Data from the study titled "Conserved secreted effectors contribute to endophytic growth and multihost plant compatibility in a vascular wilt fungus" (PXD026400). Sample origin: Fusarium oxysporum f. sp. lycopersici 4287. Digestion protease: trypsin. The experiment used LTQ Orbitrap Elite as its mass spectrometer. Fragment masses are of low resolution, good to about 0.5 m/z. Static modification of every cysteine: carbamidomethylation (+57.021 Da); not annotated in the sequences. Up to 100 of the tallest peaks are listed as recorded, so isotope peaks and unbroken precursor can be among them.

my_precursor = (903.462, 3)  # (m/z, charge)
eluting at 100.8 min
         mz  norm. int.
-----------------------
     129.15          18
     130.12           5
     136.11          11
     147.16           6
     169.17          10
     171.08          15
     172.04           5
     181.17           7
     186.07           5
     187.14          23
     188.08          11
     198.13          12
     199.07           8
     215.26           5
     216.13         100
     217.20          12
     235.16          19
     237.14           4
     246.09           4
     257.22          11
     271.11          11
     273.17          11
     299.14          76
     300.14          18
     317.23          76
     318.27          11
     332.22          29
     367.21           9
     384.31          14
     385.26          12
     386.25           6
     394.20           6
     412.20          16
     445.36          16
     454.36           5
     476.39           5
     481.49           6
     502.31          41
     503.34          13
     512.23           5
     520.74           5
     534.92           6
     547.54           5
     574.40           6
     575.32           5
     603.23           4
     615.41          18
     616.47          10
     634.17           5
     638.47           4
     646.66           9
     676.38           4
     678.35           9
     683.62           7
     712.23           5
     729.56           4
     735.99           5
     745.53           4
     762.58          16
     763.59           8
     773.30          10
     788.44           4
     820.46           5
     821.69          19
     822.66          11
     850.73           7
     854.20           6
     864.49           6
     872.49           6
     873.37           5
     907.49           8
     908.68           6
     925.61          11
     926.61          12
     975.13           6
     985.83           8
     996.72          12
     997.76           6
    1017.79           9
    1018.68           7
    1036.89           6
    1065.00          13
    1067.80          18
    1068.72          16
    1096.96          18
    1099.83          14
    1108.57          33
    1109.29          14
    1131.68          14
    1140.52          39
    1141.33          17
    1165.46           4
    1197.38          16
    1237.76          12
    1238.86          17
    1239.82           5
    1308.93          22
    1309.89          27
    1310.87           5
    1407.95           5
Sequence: TNTISGTSM[Oxidation]ASPHVAGLAAYFLGLGQK
Reliability: very strong
Modified residues: oxidation on M9
Formula: C119H190N32O38S
Calculated mass: 2707.3640 Da
Cleavages seen: 19 of 26
From protein: Cuticle-degrading protease (FOXG_12263, A0A0J9VNU2)
Residues: 328-354
Organism: Fusarium oxysporum
Observed mass: 2707.364 Da
Peak assignments:
147.16 y1
332.22 y3
445.36 y4
502.31 y5
615.41 y6
762.58 y7
925.61 y8
996.72 y9
1067.80 y10
1237.76 y12
1308.93 y13
1407.95 y14
773.30 y15++
1017.79 y20++
1096.96 y22++
1140.52 y23++
216.13 b2
317.23 b3
574.40 b6
129.15 y1-H2O
257.22 y2-H2O
907.49 y8-H2O
198.13 b2-H2O
299.14 b3-H2O
412.20 b4-H2O
821.69 y16++ or b17++
136.11 imm. Y
503.34 y5 iso1
616.47 y6 iso1
763.59 y7 iso1
997.76 y9 iso1